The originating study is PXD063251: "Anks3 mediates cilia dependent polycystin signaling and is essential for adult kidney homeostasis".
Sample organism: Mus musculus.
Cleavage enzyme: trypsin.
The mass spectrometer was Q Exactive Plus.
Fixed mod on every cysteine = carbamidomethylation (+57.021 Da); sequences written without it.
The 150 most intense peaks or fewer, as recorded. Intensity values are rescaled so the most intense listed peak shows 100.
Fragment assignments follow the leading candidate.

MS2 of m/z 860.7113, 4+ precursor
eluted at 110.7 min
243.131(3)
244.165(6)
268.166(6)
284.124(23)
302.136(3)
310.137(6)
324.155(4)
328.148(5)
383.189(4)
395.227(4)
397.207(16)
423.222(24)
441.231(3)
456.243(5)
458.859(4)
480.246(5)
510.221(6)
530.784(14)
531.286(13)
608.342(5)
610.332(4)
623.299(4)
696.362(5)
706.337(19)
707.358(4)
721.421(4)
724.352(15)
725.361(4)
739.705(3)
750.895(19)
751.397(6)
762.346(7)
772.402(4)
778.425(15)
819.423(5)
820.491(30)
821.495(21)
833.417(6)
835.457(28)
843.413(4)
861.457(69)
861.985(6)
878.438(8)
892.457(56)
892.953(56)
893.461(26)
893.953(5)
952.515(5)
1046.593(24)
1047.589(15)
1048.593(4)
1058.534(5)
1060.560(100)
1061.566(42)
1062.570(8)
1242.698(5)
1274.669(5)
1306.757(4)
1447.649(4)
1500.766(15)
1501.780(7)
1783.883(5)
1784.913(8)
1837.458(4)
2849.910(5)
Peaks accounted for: y5 (610.332); y7 (778.425); y8 (835.457); y10 (1060.560); y10^2 (530.784); y12 (1274.669); y14 (1500.766); y14^2 (750.895); y17 (1783.883); y17^2 (892.457); b7 (721.421); b8 (820.491); b10 (1046.593); b12 (1242.698); PVA internal (268.166); PGE internal (284.124); AET internal (302.136); PET-H2O internal (310.137); PEP internal (324.155); PET internal (328.148); EPVA internal (397.207); PEPV internal (423.222); ETLP internal (441.231); PGEPE internal (510.221); PEPVAE internal (623.299); y10^2 13C (531.286); y14^2 13C (751.397); b8 13C (821.495); y17^2 13C (892.953); y17^2 13C2 (893.461); b10 13C (1047.589); b10 13C2 (1048.593); y10 13C (1061.566); y10 13C2 (1062.570); y14 13C (1501.780)
Likeliest peptide: VLGKPEPVPEPVAETLPGEPETLPQGPANAHLR, strong
Modifications: none
Calculated mass: 3438.8147 Da
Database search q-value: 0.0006
From protein: Protein AATF (Aatf, Q9JKX4)
Position in protein: 385-417
Species: Mus musculus
Order not fixed by the main ion series: V1-P7, P9-E10, P11-V12, A13-L16, P17-E19, P20-E21, T22-L23, P24-Q25, P27-A28, N29-R33